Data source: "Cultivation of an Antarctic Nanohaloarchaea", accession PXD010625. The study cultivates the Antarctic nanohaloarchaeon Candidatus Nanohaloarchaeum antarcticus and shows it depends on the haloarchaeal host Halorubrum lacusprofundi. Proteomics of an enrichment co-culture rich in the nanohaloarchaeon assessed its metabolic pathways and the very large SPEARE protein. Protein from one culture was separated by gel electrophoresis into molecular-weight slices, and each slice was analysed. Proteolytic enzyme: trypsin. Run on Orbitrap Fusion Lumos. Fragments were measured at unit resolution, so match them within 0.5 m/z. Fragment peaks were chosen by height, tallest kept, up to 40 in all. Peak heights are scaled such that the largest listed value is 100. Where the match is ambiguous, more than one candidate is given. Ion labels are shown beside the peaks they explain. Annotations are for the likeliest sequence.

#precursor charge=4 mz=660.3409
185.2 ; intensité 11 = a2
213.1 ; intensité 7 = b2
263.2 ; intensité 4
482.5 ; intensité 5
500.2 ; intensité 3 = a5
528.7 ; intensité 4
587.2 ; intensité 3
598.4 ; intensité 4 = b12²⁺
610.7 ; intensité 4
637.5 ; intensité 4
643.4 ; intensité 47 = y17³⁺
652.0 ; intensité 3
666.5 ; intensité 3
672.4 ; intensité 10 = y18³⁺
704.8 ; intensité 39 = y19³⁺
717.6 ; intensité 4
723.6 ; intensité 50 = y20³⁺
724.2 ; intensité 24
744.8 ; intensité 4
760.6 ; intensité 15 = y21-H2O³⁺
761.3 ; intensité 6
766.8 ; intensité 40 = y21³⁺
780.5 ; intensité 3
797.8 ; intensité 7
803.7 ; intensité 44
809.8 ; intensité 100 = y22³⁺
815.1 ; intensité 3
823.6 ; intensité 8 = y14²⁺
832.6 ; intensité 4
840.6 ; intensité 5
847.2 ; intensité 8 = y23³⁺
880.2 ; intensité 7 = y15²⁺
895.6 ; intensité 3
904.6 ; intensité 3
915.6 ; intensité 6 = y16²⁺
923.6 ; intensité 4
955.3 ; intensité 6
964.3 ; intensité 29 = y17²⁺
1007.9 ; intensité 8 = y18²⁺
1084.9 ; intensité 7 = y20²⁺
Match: VIEEGPSPALSDELREQIGESARR
Posterior probability: 0.99
Modifications: none
Chemical formula: C110H184N34O41
Theoretical neutral mass: 2637.3358 Da
Matched intensity: 72%
Bonds covered: 11 of 23
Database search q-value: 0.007
Neutral mass: 2637.334 Da
Residues the ladder does not order: S11-D12, E13-R24